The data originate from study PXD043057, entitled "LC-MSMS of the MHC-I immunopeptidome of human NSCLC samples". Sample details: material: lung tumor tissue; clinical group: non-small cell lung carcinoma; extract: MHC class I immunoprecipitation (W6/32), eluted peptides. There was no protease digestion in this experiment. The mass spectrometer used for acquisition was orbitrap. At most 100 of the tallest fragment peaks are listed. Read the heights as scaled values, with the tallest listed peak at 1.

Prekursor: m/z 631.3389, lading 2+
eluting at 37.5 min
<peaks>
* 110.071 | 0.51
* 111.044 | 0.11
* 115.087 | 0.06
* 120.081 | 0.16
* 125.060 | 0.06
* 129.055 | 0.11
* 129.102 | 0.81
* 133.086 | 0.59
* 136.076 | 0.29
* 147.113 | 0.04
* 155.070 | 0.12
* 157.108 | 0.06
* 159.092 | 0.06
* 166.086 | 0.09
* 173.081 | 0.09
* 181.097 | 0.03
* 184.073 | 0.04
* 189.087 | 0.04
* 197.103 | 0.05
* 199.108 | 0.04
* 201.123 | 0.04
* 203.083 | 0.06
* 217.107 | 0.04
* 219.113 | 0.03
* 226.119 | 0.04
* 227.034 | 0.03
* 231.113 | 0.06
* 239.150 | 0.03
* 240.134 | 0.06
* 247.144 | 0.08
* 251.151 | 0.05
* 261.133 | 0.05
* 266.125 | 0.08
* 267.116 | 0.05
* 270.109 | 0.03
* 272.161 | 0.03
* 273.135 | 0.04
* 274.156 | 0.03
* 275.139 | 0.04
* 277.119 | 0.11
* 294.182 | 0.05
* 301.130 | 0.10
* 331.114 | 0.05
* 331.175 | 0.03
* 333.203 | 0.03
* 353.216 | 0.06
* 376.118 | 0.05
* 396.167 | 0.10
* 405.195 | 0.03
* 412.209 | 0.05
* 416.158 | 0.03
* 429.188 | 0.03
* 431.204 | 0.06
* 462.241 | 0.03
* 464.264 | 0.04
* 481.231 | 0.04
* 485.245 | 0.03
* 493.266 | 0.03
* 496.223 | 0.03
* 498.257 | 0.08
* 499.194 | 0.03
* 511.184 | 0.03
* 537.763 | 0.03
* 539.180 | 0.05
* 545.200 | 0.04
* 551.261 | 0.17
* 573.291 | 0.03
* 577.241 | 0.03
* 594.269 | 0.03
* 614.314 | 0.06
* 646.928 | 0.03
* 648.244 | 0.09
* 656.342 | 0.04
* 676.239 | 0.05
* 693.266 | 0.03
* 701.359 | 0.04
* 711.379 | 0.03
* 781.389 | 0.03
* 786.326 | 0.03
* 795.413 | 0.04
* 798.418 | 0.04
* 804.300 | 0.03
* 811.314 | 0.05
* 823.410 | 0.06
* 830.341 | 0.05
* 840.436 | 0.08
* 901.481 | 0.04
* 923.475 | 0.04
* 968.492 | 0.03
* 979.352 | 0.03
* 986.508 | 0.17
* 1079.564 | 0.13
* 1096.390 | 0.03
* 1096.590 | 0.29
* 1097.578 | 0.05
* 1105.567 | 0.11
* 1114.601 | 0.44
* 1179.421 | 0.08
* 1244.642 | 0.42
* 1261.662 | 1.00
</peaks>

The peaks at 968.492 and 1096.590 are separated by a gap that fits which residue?
The gap equals 128.098 and corresponds to lysine (K), which has a residue mass of 128.095.

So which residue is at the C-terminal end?
Phenylalanine, i.e. F.

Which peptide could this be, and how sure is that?
RGFHWRQKF (0.99)

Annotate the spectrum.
[(1261.662, "p"), (110.071, "Imm-H"), (1096.590, "b8"), (120.081, "Imm-F"), (1079.564, "b8-NH3"), (1105.567, "y8"), (166.086, "y1"), (498.257, "b4"), (840.436, "b6"), (823.410, "b6-NH3"), (159.092, "Imm-W"), (412.209, "b6-NH3 2+"), (294.182, "y2"), (197.103, "b2-NH3"), (481.231, "b4-NH3"), (901.481, "y6"), (333.203, "a3"), (968.492, "b7")]

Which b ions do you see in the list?
b4, b6, b7 and b8.

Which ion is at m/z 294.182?
m/z 294.182 is identified as y2, representing the last 2 residues (KF), charge 1+.

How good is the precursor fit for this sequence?
From the calculated m/z, 631.3387, an error of +0.3 ppm follows.